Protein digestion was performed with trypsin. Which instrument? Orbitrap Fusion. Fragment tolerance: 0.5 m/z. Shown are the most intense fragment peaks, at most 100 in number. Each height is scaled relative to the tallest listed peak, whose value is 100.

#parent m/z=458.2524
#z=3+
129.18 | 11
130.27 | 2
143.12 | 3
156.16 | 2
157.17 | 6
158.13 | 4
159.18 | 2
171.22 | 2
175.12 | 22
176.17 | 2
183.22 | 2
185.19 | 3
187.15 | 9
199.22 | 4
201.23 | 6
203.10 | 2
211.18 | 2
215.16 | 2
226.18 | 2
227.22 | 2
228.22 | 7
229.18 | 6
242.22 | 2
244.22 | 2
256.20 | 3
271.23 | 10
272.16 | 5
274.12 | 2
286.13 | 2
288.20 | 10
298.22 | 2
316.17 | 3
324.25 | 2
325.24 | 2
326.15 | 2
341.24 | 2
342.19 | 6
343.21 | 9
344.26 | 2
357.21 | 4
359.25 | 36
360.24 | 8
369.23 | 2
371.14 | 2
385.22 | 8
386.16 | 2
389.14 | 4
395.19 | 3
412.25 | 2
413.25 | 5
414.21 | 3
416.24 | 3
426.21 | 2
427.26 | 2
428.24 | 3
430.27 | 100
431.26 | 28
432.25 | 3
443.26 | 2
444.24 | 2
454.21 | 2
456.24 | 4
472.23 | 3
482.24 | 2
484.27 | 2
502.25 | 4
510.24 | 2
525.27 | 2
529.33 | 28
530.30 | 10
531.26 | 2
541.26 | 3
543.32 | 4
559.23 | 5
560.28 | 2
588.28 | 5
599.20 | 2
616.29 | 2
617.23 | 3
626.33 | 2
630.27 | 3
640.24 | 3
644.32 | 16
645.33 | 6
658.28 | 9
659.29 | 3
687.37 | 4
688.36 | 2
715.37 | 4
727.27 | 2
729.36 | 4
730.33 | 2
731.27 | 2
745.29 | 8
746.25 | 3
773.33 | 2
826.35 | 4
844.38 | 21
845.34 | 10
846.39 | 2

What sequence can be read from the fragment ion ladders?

Converting the precursor at m/z 458.2524 (3+) to neutral mass gives 1371.735 Da.

y ladder, starting at 19.018 for water plus a proton, read from the C-terminus:
y1 175.12: +156.10 = R
y2 288.20: +113.08 = L/I
y3 359.25: +71.05 = A
y4 430.27: +71.02 = A
y5 529.33: +99.06 = V
y6 644.32: +114.99 = D
y7 715.37: +71.05 = A
How far from the last y ion to MH+? 657.37 = unidentified residues

b series read N-terminus first; origin at a proton (1.007):
b2 228.22: +227.21 = a gap that may be A + R, or K/Q + V, or L/I + N (this step gives no order)
b3 343.21: +114.99 = D
b4 456.24: +113.03 = L/I
b6 658.28: +202.04 = a gap that may be A + M, or D + S, or T + T (this step gives no order)
b7 729.36: +71.08 = A
b8 844.38: +115.02 = D

Combined: {227.21}DL{202.04}ADVAALR. These steps give only the mass of each gap. L is written for L/I.

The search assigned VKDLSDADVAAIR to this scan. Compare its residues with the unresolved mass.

227.21 = VK (calculated 227.163)
202.04 = SD (calculated 202.059)
Peptide mass: 1371.736 Da (calculated).

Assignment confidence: 99%
Fragment matches:
y1	175.12
y2	288.20
y3	359.25
y4	430.27
y5	529.33
y6	644.32
y7	715.37
b2	228.22
b3	343.21
b4	456.24
b6	658.28
b7	729.36
b8	844.38
y2-NH3	271.23
b5-H2O	525.27
y3 M+1	360.24
y4 M+1	431.26
y5 M+1	530.30
y6 M+1	645.33
b6 M+1	659.29
b7 M+1	730.33
b8 M+1	845.34